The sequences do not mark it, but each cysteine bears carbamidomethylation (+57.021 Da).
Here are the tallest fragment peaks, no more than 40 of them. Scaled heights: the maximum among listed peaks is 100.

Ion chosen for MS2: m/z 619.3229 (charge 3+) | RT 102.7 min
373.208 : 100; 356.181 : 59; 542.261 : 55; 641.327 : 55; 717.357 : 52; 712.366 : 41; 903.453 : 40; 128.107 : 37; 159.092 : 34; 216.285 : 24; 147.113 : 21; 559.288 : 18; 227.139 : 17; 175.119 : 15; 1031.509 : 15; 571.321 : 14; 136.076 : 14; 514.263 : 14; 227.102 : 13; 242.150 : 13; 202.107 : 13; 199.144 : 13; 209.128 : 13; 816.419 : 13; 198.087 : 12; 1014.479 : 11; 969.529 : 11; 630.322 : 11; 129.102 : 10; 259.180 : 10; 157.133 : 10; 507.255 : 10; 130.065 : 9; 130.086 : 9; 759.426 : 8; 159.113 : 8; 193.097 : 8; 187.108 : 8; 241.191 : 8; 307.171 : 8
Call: (ac)-LAEWVAIQSVSAWPEK (fairly high)
PTMs: acetylation on the N-terminus
Elemental formula: C87H130N20O25
Calculated mass: 1854.9516 Da
Share of listed intensity explained: 80%
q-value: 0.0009
Organism: Mus musculus
Fragment annotation: 147.113 y1; 373.208 y3; 187.108 y3^2; 559.288 y4; 630.322 y5; 717.357 y6; 816.419 y7; 903.453 y8; 1031.509 y9; 227.139 b2; 356.181 b3; 542.261 b4; 641.327 b5; 712.366 b6; 129.102 y1-18; 130.086 y1-17; 1014.479 y9-17; 507.255 y9-18^2; 209.128 b2-18; 128.107 a1; 199.144 a2; 514.263 a4; 227.102 int PE; 242.150 int IQ; 159.092 immonium W

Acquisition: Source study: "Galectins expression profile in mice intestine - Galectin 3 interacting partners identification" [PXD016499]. Taxonomy: Mus musculus. Sample conditions: strain: C57BL/6; material: jejunum enterocytes. The enzyme used for digestion was trypsin. Ions fragmented via HCD.